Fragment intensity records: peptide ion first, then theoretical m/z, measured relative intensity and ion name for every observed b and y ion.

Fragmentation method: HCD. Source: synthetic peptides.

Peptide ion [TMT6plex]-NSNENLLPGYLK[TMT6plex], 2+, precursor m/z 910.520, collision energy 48
344.21 / 0.650 <b1+> | 376.28 / 0.590 <y1+> | 431.25 / 0.370 <b2+> | 489.36 / 0.210 <y2+> | 545.29 / 0.460 <b3+> |
652.42 / 0.070 <y3+> | 674.33 / 0.620 <b4+> | 709.44 / 0.090 <y4+> | 788.37 / 1.000 <b5+> | 806.50 / 0.250 <y5+> |
901.46 / 0.150 <b6+> | 1014.54 / 0.030 <b7+>

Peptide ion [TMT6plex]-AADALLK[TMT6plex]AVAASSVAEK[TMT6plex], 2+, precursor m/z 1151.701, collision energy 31
376.28 / 0.670 <y1+> | 487.27 / 0.320 <b3+> | 505.32 / 0.230 <y2+> | 558.31 / 0.110 <b4+> | 576.36 / 0.270 <y3+> |
671.39 / 0.200 <b5+> | 675.42 / 0.110 <y4+> | 759.97 / 0.110 <y11++> | 762.46 / 0.110 <y5+> | 784.48 / 0.350 <b6+> |
816.51 / 0.110 <y12++> | 849.49 / 0.310 <y6+> | 873.05 / 0.100 <y13++> | 908.57 / 1.000 <y14++> | 920.53 / 0.250 <y7+> |
964.07 / 0.270 <b16++> | 991.56 / 0.560 <y8+> | 1090.63 / 0.330 <y9+> | 1161.67 / 0.340 <y10+> | 1212.77 / 0.320 <b8+> |
1311.84 / 0.230 <b9+> | 1382.88 / 0.230 <b10+> | 1453.91 / 0.130 <b11+> | 1518.93 / 0.230 <y11+> | 1816.13 / 0.120 <y14+>

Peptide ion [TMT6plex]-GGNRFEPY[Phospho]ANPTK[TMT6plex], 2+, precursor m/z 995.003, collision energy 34
287.19 / 0.030 <b1+> | 344.21 / 0.020 <b2+> | 376.28 / 0.720 <y1+> | 445.74 / 0.010 <b6++> | 458.26 / 0.050 <b3+> |
477.32 / 0.080 <y2+> | 574.38 / 1.000 <y3+> | 614.36 / 0.260 <b4+> | 688.42 / 0.140 <y4+> | 708.32 / 0.090 <b10++> |
756.85 / 0.020 <b11++> | 759.46 / 0.070 <y5+> | 761.43 / 0.160 <b5+> | 766.38 / 0.040 <y10++> | 807.37 / 0.020 <b12++> |
823.40 / 0.030 <y11++> | 851.91 / 0.060 <y12++> | 890.47 / 0.980 <b6+> | 1099.54 / 0.410 <y7+> | 1375.65 / 0.020 <y9+> |
1415.63 / 0.050 <b10+>

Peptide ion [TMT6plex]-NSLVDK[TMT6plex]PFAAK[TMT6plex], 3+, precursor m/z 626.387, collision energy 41
344.21 / 0.400 <b1+> | 376.28 / 0.420 <y1+> | 431.25 / 0.530 <b2+> | 447.31 / 0.390 <y2+> | 518.35 / 0.400 <y3+> |
544.33 / 0.510 <b3+> | 558.34 / 0.220 <b6++> | 560.37 / 0.760 <y6++> | 606.87 / 0.050 <b7++> | 617.88 / 0.060 <y7++> |
643.40 / 0.270 <b4+> | 665.42 / 0.190 <y4+> | 667.42 / 0.100 <y8++> | 680.41 / 0.110 <b8++> | 715.92 / 0.090 <b9++> |
723.96 / 0.030 <y9++> | 751.44 / 0.050 <b10++> | 758.42 / 1.000 <b5+> | 762.47 / 0.940 <y5+> | 767.47 / 0.050 <y10++> |
1115.68 / 0.030 <b6+> | 1119.73 / 0.040 <y6+> | 1234.76 / 0.030 <y7+>

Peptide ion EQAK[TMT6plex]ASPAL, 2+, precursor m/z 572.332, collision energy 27
203.14 / 0.050 <y2+> | 258.11 / 0.050 <b2+> | 300.19 / 1.000 <y3+> | 387.22 / 0.150 <y4+> | 422.74 / 0.120 <b6++> |
471.27 / 0.040 <b7++> | 506.78 / 0.190 <b8++> | 686.40 / 0.050 <b4+> | 757.44 / 0.160 <b5+> | 815.52 / 0.030 <y6+> |
844.47 / 0.660 <b6+> | 886.56 / 0.070 <y7+>

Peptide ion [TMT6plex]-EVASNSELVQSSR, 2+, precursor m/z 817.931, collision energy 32
175.12 / 0.030 <y1+> | 359.21 / 0.090 <b1+> | 458.28 / 0.050 <b2+> | 477.24 / 0.010 <y4+> | 529.32 / 0.040 <b3+> |
616.35 / 0.020 <b4+> | 689.39 / 0.030 <y6+> | 730.39 / 0.020 <b5+> | 817.43 / 0.100 <b6+> | 818.44 / 1.000 <y7+> |
905.47 / 0.010 <y8+> | 946.47 / 0.050 <b7+> | 1019.51 / 0.020 <y9+> | 1059.55 / 0.040 <b8+> | 1106.54 / 0.040 <y10+> |
1158.62 / 0.030 <b9+> | 1177.58 / 0.060 <y11+> | 1276.65 / 0.060 <y12+> | 1286.68 / 0.010 <b10+> | 1460.74 / 0.010 <b12+>

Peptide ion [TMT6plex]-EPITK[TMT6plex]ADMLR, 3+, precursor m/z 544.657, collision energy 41
175.12 / 0.890 <y1+> | 288.20 / 0.080 <y2+> | 359.21 / 0.700 <b1+> | 419.24 / 0.760 <y3+> | 456.27 / 0.140 <b2+> |
481.79 / 0.020 <y6++> | 514.33 / 0.110 <b5++> | 532.31 / 0.050 <y7++> | 534.27 / 0.060 <y4+> | 549.85 / 0.050 <b6++> |
569.35 / 0.110 <b3+> | 588.85 / 0.040 <y8++> | 605.31 / 0.090 <y5+> | 607.36 / 1.000 <b7++> | 637.38 / 0.590 <y9++> |
670.40 / 0.050 <b4+> | 672.88 / 0.120 <b8++> | 962.57 / 0.020 <y6+> | 1063.61 / 0.060 <y7+> | 1176.70 / 0.010 <y8+> |
1273.75 / 0.060 <y9+>